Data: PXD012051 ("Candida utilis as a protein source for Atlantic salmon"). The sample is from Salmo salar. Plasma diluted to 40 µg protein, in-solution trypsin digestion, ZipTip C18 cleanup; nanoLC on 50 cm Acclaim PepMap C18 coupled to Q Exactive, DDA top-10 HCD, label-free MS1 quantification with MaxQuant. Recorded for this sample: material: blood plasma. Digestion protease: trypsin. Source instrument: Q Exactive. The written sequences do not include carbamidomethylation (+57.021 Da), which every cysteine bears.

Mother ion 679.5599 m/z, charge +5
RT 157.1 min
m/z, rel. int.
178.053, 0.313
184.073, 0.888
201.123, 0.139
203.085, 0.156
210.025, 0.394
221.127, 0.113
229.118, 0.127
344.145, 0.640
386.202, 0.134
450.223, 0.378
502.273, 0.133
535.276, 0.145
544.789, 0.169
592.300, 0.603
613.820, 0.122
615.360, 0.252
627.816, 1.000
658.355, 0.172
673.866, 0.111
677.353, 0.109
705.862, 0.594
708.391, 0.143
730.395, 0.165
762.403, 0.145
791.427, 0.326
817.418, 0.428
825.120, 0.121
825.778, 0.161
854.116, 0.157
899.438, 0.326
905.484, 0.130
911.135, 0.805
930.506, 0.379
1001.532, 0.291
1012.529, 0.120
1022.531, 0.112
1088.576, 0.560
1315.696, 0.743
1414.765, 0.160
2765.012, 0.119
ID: KHGSTIM[Oxidation]GAIGNAVGLIDDLVGGLSALSDLHAFK - very high, 99%
Mods: oxidation on M7 | Formula: C149H245N41O47S | Calculated monoisotopic mass: 3392.7762 Da | Share of listed intensity explained: 64% | Backbone bonds with an ion: 17 of 33 | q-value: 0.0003 | Order not shown by the fragments: K1-A9, I17-L20, G22-L24, H31-K34
Annotated peaks: b13++ (627.816); y13 (1315.696); int(IDD) (344.145); b12++ (592.300); b15++ (705.862); y10 (1088.576); y7 (817.418); y8 (930.506); b9++ (450.223); b9 (899.438); y9 (1001.532); y5 (615.360); y13++ (658.355); y10++ (544.789); y6 (730.395); y14 (1414.765); b16++ (762.403); b11++ (535.276); int(LS) (201.123); y4 (502.273); int(ID) (229.118); b10 (1012.529); b14++ (677.353)